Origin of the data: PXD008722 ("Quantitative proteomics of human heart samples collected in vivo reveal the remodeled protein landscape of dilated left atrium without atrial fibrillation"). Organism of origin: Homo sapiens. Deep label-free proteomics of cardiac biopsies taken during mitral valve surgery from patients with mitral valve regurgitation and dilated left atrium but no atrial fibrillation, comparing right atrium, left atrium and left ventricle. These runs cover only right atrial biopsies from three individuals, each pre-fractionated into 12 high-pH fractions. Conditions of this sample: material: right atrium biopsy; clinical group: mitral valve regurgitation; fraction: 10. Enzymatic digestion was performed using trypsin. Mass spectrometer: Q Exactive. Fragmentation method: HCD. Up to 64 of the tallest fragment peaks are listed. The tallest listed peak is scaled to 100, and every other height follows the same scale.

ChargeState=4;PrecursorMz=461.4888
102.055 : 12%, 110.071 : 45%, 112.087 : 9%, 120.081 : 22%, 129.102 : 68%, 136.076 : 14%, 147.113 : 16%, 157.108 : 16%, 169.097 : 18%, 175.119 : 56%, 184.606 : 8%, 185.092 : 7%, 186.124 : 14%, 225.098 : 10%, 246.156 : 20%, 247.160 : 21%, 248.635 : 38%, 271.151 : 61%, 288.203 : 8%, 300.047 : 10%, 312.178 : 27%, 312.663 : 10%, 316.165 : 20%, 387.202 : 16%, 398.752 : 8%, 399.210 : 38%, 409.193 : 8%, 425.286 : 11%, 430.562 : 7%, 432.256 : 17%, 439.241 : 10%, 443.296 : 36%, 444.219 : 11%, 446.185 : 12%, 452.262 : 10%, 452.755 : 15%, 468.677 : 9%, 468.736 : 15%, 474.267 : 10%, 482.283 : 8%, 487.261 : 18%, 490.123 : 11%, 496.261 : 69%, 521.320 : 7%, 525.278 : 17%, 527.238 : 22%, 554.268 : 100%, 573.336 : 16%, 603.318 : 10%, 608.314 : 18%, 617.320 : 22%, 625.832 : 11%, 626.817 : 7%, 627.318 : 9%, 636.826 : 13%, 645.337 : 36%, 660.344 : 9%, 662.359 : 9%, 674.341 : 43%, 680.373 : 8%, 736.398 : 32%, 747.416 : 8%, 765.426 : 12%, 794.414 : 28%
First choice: RNPADPQ[Deamidated]RIPSNPSHR
Confidence: highly likely, 95%
Formula: C76H123N29O25; Explained intensity: 53%; Cleavages seen: 11 of 15; Protein: EGF-containing fibulin-like extracellular matrix protein 1 (EFEMP1, Q12805); Location: 141-156; Organism: Homo sapiens; Measured neutral mass: 1841.926 Da; Residues whose order the peaks leave open: R1-N2, P6-R8, P10-S11
Peak labels:
102.055 : 12% <none>, 110.071 : 45% <immonium H>, 112.087 : 9% <immonium R-NH3>, 120.081 : 22% <none>, 129.102 : 68% <none>, 136.076 : 14% <none>, 147.113 : 16% <none>, 157.108 : 16% <y1-H2O>, 169.097 : 18% <int(PA)>, 175.119 : 56% <y1>, 184.606 : 8% <b3++>, 185.092 : 7% <int(PS)>, 186.124 : 14% <none>, 225.098 : 10% <int(SH)>, 246.156 : 20% <none>, 247.160 : 21% <none>, 248.635 : 38% <y4++>, 271.151 : 61% <b2>, 288.203 : 8% <none>, 300.047 : 10% <none>, 312.178 : 27% <y2>, 312.663 : 10% <none>, 316.165 : 20% <none>, 387.202 : 16% <none>, 398.752 : 8% <none>, 399.210 : 38% <y3>, 409.193 : 8% <none>, 425.286 : 11% <none>, 430.562 : 7% <y11+++>, 432.256 : 17% <none>, 439.241 : 10% <b4>, 443.296 : 36% <none>, 444.219 : 11% <none>, 446.185 : 12% <none>, 452.262 : 10% <none>, 452.755 : 15% <none>, 468.677 : 9% <none>, 468.736 : 15% <b8++>, 474.267 : 10% <none>, 482.283 : 8% <none>, 487.261 : 18% <none>, 490.123 : 11% <none>, 496.261 : 69% <y4>, 521.320 : 7% <none>, 525.278 : 17% <b9++>, 527.238 : 22% <none>, 554.268 : 100% <b5>, 573.336 : 16% <none>, 603.318 : 10% <none>, 608.314 : 18% <b11-H2O++>, 617.320 : 22% <b11++>, 625.832 : 11% <none>, 626.817 : 7% <none>, 627.318 : 9% <none>, 636.826 : 13% <y11-NH3++>, 645.337 : 36% <y11++>, 660.344 : 9% <none>, 662.359 : 9% <none>, 674.341 : 43% <b12++>, 680.373 : 8% <int(PQ[Deamidated]RIPS)>, 736.398 : 32% <none>, 747.416 : 8% <none>, 765.426 : 12% <none>, 794.414 : 28% <none>